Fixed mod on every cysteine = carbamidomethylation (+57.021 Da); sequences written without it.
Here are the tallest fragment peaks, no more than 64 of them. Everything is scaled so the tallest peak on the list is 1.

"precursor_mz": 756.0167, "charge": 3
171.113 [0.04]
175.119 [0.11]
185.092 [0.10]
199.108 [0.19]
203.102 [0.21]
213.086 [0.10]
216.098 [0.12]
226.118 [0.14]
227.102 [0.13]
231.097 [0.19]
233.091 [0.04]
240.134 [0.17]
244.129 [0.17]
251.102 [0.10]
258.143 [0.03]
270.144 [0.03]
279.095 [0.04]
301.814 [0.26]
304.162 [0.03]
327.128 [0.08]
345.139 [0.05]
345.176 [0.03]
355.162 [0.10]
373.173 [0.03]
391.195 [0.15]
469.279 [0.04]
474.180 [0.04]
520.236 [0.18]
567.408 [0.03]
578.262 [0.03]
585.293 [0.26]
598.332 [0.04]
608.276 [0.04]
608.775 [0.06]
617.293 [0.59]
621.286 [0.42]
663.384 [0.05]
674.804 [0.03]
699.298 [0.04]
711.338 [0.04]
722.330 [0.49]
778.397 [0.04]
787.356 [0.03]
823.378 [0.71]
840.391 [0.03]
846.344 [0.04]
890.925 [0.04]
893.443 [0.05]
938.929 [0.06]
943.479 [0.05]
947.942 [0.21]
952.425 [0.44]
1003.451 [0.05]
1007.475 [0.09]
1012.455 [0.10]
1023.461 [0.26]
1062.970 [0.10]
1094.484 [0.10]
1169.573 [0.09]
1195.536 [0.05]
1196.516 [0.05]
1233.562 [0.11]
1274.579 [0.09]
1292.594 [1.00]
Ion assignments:
y12: 1292.59
y7: 823.38
y6: 722.33
y8: 952.43
y5: 621.29
y9: 1023.46
int TT: 203.10
int PT: 199.11
int TE: 231.10
y4: 520.24
int EK-18: 240.13
b3: 244.13
y3: 391.20
b3-18: 226.12
int NT: 216.10
y1: 175.12
int TE-18: 213.09
b4-18: 355.16
int TT-18: 185.09
y10: 1094.48
y12-18: 1274.58
int TEN-18: 327.13
y17-17(2+): 938.93
y18-17(2+): 1003.45
y11: 1195.54
int TEN: 345.14
b8: 846.34
b7-18: 699.30
int PT-28: 171.11
int ENTE: 474.18
int EK: 258.14
a4: 345.18
y2: 304.16
b4: 373.17
int PTA: 270.14
b11-17(2+): 578.26
Proposed peptide: AATENTEEKPTAAETTTESER - 0.99
Modifications: none
Calculated monoisotopic mass: 2265.0244 Da
Backbone bonds with an ion: 15 of 20
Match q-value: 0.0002
Protein: SAP domain-containing protein (SMACR_12594, A0A8S8ZLL0)
Precursor neutral mass: 2265.028 Da
Specificity: one end was not made by the enzyme

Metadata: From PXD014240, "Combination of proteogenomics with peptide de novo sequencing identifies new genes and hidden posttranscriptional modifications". The sample analysed here came from Sordaria macrospora. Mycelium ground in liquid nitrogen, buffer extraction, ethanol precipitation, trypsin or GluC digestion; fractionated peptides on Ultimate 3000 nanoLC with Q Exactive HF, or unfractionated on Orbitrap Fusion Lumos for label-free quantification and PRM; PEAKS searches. Proteolysis: trypsin.